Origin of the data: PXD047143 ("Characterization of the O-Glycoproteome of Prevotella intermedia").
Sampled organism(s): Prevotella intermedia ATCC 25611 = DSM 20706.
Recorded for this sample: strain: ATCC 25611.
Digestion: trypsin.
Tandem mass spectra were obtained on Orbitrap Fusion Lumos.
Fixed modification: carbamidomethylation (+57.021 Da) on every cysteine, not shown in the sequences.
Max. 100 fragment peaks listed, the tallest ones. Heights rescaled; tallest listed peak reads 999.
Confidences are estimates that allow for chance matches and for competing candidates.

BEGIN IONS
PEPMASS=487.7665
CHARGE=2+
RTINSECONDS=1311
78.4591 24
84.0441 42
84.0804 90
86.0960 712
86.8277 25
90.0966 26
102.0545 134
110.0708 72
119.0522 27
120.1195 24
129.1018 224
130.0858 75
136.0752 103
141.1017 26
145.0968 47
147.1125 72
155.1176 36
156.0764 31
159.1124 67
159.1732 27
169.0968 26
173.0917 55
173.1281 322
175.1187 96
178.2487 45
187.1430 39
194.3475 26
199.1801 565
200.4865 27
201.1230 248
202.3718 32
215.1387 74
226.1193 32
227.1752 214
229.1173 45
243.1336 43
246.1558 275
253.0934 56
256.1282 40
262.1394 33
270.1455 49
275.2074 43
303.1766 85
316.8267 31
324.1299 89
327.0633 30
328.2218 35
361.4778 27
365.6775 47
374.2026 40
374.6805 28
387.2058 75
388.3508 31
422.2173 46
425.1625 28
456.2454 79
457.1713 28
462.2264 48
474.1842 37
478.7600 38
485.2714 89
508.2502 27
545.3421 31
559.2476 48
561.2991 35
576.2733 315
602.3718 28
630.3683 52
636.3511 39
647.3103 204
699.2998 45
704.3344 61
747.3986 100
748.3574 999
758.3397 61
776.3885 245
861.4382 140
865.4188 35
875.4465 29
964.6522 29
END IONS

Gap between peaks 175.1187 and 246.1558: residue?
Measured gap 71.0371 versus residue mass 71.0371: a match to alanine (A).

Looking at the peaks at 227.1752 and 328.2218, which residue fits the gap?
The step is 101.0466; threonine (T) has residue mass 101.0477 and matches it.

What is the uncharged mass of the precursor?
973.518 Da [(m/z − 1.00728) × 2].

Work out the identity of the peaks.
  175.1187 y(1) +R
  246.1558 y(2) +A
  462.2264 y(4) +TD
  576.2733 y(5) +N
  647.3103 y(6) +A
  748.3574 y(7) +T
  374.6805 y(7) 2+
  861.4382 y(8) +L
  227.1752 b(2) +IL
  328.2218 b(3) +T
  559.2476 y(5)-NH3
  365.6775 y(7)-H2O 2+
  422.2173 y(8)-H2O 2+
  199.1801 a(2)
  478.7600 precursor-H2O 2+
  145.0968 internal TA-CO
  173.0917 internal TA
  187.1430 internal LT-CO
  215.1387 internal LT
  86.0960 immonium L/I

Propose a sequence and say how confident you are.
- ILTANTDAR	99%